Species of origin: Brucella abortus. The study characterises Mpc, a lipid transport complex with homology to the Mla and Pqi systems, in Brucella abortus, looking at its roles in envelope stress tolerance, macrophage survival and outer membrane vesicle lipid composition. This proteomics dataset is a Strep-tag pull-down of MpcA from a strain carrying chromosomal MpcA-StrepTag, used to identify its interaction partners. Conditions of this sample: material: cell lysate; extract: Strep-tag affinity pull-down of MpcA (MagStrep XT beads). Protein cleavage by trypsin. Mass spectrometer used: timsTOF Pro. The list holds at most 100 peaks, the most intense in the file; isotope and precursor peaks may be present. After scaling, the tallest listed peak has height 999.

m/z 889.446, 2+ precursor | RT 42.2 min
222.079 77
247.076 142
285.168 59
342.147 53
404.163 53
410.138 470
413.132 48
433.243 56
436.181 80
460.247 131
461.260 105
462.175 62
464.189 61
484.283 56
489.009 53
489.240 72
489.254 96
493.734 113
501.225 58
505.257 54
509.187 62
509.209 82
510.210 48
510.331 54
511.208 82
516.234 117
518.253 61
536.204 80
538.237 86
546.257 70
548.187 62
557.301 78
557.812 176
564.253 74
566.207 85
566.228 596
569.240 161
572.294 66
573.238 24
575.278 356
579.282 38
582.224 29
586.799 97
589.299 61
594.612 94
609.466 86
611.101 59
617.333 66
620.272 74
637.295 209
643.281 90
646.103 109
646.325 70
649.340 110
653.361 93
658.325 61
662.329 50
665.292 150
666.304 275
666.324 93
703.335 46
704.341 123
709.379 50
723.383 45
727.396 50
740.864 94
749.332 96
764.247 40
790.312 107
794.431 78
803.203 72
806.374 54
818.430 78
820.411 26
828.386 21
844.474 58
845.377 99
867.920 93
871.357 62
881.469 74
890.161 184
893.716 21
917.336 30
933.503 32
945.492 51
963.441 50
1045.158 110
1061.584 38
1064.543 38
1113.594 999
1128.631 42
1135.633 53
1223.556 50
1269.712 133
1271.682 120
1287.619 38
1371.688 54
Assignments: y(11) 1113.594, b(5) 566.228, b(3) 410.138, y(5) 575.278, b(6) 665.292, b(2) 247.076, y(4) 460.247, b(8)-H2O 845.377, a(5) 538.237, b(4) 509.209, y(11)^2 557.301, y(6) 646.325, b(4) iso1 510.210, y(7) 703.335
Peptide matches:
* DMYVGVPTVIGAN[+0.9840]GVER: 0.99
Molecular formula: C77H124N20O26S | Calculated monoisotopic mass: 1776.8716 Da | Intensity explained: 35% | Bond coverage: 9 of 16 | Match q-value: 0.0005 | Source protein: Malate dehydrogenase (mdh, Q57AX1) | Location: 268-284 | Taxon: Brucella abortus | Order not fixed by the main ion series: D1-M2, P7-I10, G14-R17